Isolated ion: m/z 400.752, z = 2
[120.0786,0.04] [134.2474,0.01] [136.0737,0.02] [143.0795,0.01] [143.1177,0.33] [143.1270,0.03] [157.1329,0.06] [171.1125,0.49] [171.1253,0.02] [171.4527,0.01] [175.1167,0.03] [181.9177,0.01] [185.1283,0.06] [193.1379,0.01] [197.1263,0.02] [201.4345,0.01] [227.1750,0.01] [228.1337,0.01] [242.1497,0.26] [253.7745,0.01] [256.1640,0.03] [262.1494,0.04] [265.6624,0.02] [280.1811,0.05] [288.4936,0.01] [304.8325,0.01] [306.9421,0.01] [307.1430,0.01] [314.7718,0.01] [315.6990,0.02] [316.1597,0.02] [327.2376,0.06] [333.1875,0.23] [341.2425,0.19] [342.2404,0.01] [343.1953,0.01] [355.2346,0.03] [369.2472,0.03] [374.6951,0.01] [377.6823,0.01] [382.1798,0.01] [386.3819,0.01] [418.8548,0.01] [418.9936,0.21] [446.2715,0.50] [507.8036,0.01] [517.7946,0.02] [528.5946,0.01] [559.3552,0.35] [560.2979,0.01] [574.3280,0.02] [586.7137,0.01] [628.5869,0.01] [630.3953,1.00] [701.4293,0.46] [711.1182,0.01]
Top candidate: VAALLASR - 0.99
Mods: none
Explained intensity: 82%
Bond coverage: 7 of 7
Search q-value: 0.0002
From protein: RNA-binding post-transcriptional regulator cip2 (cip2, Q09868)
Protein's organism: Schizosaccharomyces pombe
Residues the ladder does not order: none
Annotation:
630.3953: y6
446.2715: y4
171.1125: b2
701.4293: y7
559.3552: y5
143.1177: a2
242.1497: b3
333.1875: y3
185.1283: int. AL
327.2376: a4
157.1329: int. AL-CO
280.1811: y5++
262.1494: y2
175.1167: y1
369.2472: int. AALL
256.1640: int. AAL
355.2346: b4
316.1597: y3-NH3
315.6990: y6++
227.1750: int. LL
143.0795: int. AA

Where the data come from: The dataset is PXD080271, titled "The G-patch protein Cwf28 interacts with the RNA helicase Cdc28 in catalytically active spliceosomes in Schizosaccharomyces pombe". Species: Schizosaccharomyces pombe. Conditions of this sample: strain: h- cwf28-TAP::KanMX4; genotype: Cwf28 C-terminally TAP-tagged; material: tandem affinity purification eluate from cells; treatment: bait: Cwf28-TAP; medium: YE + 5S, 32 °C; extract: tandem affinity purification, tryptic digest. Digestion protease: trypsin. Fragmentation: HCD; instrument: LTQ Orbitrap Elite.